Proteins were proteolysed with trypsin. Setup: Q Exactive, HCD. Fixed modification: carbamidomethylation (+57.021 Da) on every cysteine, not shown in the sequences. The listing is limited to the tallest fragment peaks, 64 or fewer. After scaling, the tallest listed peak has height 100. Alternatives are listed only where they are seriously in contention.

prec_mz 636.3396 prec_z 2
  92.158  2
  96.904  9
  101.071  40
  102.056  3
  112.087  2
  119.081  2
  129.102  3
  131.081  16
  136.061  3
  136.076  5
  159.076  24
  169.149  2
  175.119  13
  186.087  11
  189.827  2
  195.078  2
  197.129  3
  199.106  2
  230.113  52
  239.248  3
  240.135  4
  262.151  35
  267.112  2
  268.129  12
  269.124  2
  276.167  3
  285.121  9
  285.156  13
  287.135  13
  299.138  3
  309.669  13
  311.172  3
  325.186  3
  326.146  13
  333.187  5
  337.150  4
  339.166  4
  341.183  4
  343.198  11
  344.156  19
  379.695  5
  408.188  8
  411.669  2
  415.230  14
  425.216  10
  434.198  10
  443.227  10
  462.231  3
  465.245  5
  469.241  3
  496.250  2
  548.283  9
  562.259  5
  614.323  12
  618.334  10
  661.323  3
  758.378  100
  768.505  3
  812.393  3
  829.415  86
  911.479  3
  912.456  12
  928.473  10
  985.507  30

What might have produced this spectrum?
TQIPVDRETGR
Assignment confidence: 99%
Competing matches: n/a

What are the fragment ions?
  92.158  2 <none>
  96.904  9 <none>
  101.071  40 <immonium Q>
  102.056  3 <immonium E>
  112.087  2 <immonium R-NH3>
  119.081  2 <none>
  129.102  3 <none>
  131.081  16 <none>
  136.061  3 <none>
  136.076  5 <none>
  159.076  24 <none>
  169.149  2 <none>
  175.119  13 <y1>
  186.087  11 <none>
  189.827  2 <none>
  195.078  2 <none>
  197.129  3 <none>
  199.106  2 <none>
  230.113  52 <b2>
  239.248  3 <none>
  240.135  4 <none>
  262.151  35 <none>
  267.112  2 <none>
  268.129  12 <none>
  269.124  2 <none>
  276.167  3 <none>
  285.121  9 <none>
  285.156  13 <none>
  287.135  13 <none>
  299.138  3 <none>
  309.669  13 <y5²⁺>
  311.172  3 <none>
  325.186  3 <b3-H2O>
  326.146  13 <none>
  333.187  5 <y3>
  337.150  4 <none>
  339.166  4 <none>
  341.183  4 <none>
  343.198  11 <b3>
  344.156  19 <none>
  379.695  5 <none>
  408.188  8 <none>
  411.669  2 <none>
  415.230  14 <none>
  425.216  10 <none>
  434.198  10 <none>
  443.227  10 <none>
  462.231  3 <y4>
  465.245  5 <y8²⁺>
  469.241  3 <none>
  496.250  2 <none>
  548.283  9 <none>
  562.259  5 <none>
  614.323  12 <none>
  618.334  10 <y5>
  661.323  3 <none>
  758.378  100 <none>
  768.505  3 <none>
  812.393  3 <none>
  829.415  86 <none>
  911.479  3 <y8-H2O>
  912.456  12 <y8-NH3>
  928.473  10 <none>
  985.507  30 <none>